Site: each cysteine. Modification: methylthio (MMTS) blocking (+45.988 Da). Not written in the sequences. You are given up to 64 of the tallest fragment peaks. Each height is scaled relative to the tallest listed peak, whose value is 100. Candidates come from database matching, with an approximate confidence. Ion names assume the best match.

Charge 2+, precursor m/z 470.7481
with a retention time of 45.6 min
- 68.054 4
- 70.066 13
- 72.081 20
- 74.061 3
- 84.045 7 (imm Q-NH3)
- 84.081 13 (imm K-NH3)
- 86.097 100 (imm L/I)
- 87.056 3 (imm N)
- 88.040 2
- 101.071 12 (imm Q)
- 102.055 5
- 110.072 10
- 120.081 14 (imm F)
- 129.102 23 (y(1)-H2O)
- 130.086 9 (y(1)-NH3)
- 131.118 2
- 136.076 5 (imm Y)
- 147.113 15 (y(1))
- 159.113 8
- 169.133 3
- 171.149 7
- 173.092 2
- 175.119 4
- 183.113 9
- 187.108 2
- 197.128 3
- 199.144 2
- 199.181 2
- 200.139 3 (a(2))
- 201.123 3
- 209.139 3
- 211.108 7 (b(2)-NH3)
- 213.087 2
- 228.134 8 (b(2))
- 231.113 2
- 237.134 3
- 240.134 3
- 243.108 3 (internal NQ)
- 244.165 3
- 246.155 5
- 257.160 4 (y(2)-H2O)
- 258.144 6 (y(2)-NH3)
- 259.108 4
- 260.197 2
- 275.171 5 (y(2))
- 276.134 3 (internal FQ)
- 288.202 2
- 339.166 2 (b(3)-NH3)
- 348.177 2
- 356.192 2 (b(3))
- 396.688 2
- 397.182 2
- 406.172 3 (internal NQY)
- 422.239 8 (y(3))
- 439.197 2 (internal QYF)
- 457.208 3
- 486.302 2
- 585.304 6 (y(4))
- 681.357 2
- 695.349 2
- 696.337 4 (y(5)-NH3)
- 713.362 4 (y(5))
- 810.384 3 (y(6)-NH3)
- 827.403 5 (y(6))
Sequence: LNQYFQK (confidence 0.99)
Share of listed intensity explained: 65%
Backbone bonds with an ion: 6 of 6
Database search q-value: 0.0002
Protein match: ATP-dependent RNA helicase A (DHX9, Q08211)
Measured neutral mass: 939.482 Da

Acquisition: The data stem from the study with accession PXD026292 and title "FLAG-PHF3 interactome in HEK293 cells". The analysed material came from Homo sapiens. Sample conditions: strain: HEK293T; material: cells (anti-FLAG immunoprecipitate); time: 48 h after transfection. The digesting enzyme was trypsin. Instrument: Q Exactive; fragmentation: HCD.